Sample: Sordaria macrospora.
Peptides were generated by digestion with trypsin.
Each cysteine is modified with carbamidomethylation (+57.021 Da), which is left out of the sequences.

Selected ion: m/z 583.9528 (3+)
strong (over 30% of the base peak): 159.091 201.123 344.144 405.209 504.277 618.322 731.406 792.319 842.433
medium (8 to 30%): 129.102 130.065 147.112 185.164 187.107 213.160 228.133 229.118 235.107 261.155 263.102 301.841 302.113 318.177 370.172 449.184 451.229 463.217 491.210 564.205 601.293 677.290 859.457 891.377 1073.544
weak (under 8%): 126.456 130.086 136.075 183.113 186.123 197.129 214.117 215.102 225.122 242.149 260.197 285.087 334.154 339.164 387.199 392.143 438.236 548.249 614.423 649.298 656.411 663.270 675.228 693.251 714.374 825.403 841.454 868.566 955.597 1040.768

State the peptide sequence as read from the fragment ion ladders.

The neutral mass is 1748.837 Da for the 3+ precursor at m/z 583.9528.

y ladder, read from the C-terminal end, beginning with water plus a proton (19.018):
y1 147.112: +128.094 = K
y2 261.155: +114.043 = N
y3 318.177: +57.022 = G
y4 405.209: +87.032 = S
y5 504.277: +99.068 = V
y6 618.322: +114.045 = N
y7 731.406: +113.084 = L/I
y8 859.457: +128.051 = Q
y10 1073.544: +214.087 = possibly D + V
The whole peptide (MH+) lies 676.30 above the last y ion, matching residues left unassigned

b ions in order from the N-terminus, measured from a proton (1.007):
b2 229.118: +228.111 = possibly D + L/I, or E + V, or M + P
b3 344.144: +115.026 = D
b4 491.210: +147.066 = F
b5 677.290: +186.080 = W
b6 792.319: +115.029 = D
b7 891.377: +99.058 = V

Partial sequence: [228.111 Da]DFWDVQLNVSGNK. L is written for L/I.

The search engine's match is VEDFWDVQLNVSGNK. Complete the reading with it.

The gap of 228.111 is VE, calculated 228.111.
Its calculated mass is 1748.837 Da, and the precursor gives 1748.837.

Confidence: firm
Peaks accounted for: y1-H2O 129.102; y1-NH3 130.086; y1 147.112; imm. W 159.091; NV-CO internal 186.123; VS internal 187.107; a2 201.123; NV internal 214.117; DV internal 215.102; VQ internal 228.133; b2 229.118; DF-CO internal 235.107; QL internal 242.149; y2 261.155; DF internal 263.102; WD internal 302.113; y3 318.177; FW internal 334.154; b3 344.144; y4-H2O 387.199; EDF internal 392.143; y4 405.209; DFW internal 449.184; a4 463.217; b4 491.210; y5 504.277; FWDV internal 548.249; DFWD internal 564.205; y6-NH3 601.293; y6 618.322; a5 649.298; b5 677.290; y7-NH3 714.374; y7 731.406; b6 792.319; y8-H2O 841.454; y8-NH3 842.433; y8 859.457; b7 891.377; y10 1073.544